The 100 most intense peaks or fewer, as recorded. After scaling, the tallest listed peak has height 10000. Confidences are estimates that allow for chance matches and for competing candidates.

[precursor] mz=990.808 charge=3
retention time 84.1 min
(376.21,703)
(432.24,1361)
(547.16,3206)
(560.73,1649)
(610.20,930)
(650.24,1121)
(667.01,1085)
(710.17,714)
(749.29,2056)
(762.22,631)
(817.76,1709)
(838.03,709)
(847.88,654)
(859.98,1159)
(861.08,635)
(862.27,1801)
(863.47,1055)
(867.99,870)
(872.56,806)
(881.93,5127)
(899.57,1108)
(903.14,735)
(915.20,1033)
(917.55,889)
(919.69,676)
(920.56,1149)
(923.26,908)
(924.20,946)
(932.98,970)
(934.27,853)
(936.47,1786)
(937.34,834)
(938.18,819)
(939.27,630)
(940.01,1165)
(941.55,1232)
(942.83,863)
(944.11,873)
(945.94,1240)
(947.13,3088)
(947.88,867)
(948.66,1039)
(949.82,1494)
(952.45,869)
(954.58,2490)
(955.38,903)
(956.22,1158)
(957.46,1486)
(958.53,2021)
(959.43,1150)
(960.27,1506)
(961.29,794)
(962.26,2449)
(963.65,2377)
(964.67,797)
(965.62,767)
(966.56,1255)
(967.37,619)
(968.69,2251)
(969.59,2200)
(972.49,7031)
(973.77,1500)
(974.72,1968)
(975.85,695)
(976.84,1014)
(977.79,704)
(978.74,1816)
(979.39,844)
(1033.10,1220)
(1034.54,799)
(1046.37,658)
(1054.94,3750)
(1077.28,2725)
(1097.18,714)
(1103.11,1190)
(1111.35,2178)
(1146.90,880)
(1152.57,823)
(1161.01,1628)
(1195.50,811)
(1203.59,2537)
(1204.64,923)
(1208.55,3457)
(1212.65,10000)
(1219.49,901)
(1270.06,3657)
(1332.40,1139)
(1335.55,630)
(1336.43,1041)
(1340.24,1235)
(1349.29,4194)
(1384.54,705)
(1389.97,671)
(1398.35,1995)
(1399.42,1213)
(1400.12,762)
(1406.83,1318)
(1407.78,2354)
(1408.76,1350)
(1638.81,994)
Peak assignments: 1212.65 [y21++]; 1349.29 [b22++]; 1054.94 [b17++]; 1270.06 [y22++]; 547.16 [b3+]; 947.13 [b15++]; 1077.28 [y9+]; 1111.35 [b18++]; 749.29 [y6+]; 862.27 [y7+]; 560.73 [b8++]; 1161.01 [b19++]; 432.24 [b2+]; 1340.24 [b22-H2O++]; 1332.40 [b10+]; 650.24 [y5+]; 667.01 [b10++]; 863.47 [y7+ iso1]; 1638.81 [y14+]; 610.20 [b9++]; 1219.49 [b9+]; 1195.50 [b20-H2O++]; 710.17 [b11++]; 1335.55 [y11-NH3+]
Putative IDs: {"[TMT6plex]-SDDSSRNEVISAQQM[Oxidation]SQIVSC[Carbamidomethyl]EVR": "near certain"}
Chemical formula: C115[13C]4H201N36[15N]O47S2; Theoretical neutral mass: 2969.4022 Da; Intensity explained: 34%; Bond coverage: 11 of 23; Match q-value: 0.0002; Source protein: Cysteine-rich secretory protein LCCL domain-containing 1 (CRISPLD1, Q9H336); Protein positions: 275-298; Taxon: Homo sapiens

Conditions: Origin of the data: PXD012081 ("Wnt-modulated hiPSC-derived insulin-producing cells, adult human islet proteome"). Sample: Homo sapiens. Recorded for this sample: run type: fraction series; material: hiPSC-derived pancreatic endocrine cells and adult pancreatic islets (mixed in TMT pool); extract: basic pH reversed-phase peptide fraction. Digestion: trypsin. Data were collected with CID fragmentation on Orbitrap Fusion. MS2 resolution: low (0.5 m/z tolerance).